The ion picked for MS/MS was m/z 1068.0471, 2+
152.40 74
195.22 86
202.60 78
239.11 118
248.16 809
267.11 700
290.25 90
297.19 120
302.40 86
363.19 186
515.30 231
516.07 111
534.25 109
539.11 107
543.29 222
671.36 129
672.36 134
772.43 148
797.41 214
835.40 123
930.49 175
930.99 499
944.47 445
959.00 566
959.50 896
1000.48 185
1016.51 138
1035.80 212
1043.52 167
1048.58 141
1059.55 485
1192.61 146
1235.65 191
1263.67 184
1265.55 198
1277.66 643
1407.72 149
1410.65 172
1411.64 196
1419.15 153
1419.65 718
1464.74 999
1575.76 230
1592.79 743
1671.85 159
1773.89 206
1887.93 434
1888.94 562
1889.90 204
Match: AFGPGLQGGSAGSPARFTIDTK
Assignment confidence: near certain
Other possibilities: n/a
PTMs: none; Formula: C94H147N27O30; Mass error: -0.5 ppm; Matched intensity: 55%; Cleavages seen: 10 of 21; Taxon: Homo sapiens; Order not shown by the fragments: A1-F2, P4-L6, G9-S10, A11-G12, P14-I19, T21-K22
Labelled peaks: 248.16 (y2), 363.19 (y3), 1048.58 (y9), 1263.67 (y12), 1407.72 (y14), 1464.74 (y15), 1592.79 (y16), 930.49 (y19^2), 959.00 (y20^2), 543.29 (b6), 671.36 (b7), 1000.48 (b12), 1887.93 (b20), 944.47 (b20^2), 1575.76 (y16-NH3), 515.30 (a6), 1059.55 (precursor-NH3^2), 959.50 (y20^2 isotope), 1888.94 (b20 isotope)

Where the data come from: This sample is of Homo sapiens origin. Peptides were generated by digestion with trypsin. Fragmented by HCD.